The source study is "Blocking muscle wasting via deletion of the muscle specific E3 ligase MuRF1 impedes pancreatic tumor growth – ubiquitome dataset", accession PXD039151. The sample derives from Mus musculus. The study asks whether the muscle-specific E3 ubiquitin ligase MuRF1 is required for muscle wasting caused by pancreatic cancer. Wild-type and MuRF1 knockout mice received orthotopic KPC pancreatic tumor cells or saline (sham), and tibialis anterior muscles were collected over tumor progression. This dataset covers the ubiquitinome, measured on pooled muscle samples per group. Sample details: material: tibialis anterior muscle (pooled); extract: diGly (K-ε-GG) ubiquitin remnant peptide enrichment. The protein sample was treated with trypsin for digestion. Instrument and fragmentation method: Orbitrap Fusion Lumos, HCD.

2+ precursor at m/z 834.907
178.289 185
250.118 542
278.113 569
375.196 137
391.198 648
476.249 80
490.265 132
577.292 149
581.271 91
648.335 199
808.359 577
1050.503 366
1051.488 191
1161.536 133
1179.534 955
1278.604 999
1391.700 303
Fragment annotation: [(375.196, "y3 +AER"), (476.249, "y4 +T"), (577.292, "y5 +T"), (648.335, "y6 +A"), (808.359, "y7 +C(+57.02)"), (1050.503, "y8 +K(+114.04)"), (1179.534, "y9 +E"), (1278.604, "y10 +V"), (1391.700, "y11 +I"), (278.113, "b2 +NY"), (391.198, "b3 +I"), (490.265, "b4 +V"), (1161.536, "y9-H2O"), (581.271, "y9-H2O²⁺"), (250.118, "a2")]
Sequence: NYIVEK(+114.04)C(+57.02)ATTAER
Probability correct: 0.99
Also possible: none found
Molecular formula: C69H113N21O25S; Matched intensity: 94%; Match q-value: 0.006; Protein match: Titin (Ttn, A2ASS6); Residues: 32944-32956; Species: Mus musculus; Neutral mass: 1667.799 Da